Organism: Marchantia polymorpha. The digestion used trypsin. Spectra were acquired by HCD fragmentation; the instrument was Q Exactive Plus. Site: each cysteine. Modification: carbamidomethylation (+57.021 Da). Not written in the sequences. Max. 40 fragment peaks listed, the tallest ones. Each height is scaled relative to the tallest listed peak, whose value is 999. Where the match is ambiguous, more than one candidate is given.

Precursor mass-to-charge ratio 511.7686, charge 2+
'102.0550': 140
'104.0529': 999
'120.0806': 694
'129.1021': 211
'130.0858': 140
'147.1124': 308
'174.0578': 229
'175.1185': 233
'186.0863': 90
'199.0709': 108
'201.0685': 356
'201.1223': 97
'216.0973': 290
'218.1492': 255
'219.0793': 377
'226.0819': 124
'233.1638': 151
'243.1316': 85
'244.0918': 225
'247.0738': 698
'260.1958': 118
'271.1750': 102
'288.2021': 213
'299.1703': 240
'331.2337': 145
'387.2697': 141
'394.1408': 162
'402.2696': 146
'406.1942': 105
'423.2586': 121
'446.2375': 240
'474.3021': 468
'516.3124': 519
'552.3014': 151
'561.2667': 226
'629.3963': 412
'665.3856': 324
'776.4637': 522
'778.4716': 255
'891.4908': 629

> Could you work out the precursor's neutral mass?
1021.523 Da. Working: subtract the proton mass 1.00728 from the m/z, then multiply by 2.

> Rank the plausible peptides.
MDFINAIAK
Estimated confidence: 99%

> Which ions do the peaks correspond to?
Imm-M 104.0529
Imm-F 120.0806
y1-18 129.1021
y1-17 130.0858
y1 147.1124
int(NA) 186.0863
y2-17 201.1223
y2 218.1492
a2 219.0793
b2 247.0738
int(INA) 299.1703
y3 331.2337
b3 394.1408
y4 402.2696
int(FINA) 446.2375
y5 516.3124
y6 629.3963
y7 776.4637
y8 891.4908

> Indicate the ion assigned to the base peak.
m/z 104.0529, ion Imm-M, the immonium ion of methionine.

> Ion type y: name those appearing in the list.
y1, y2, y3, y4, y5, y6, y7 and y8.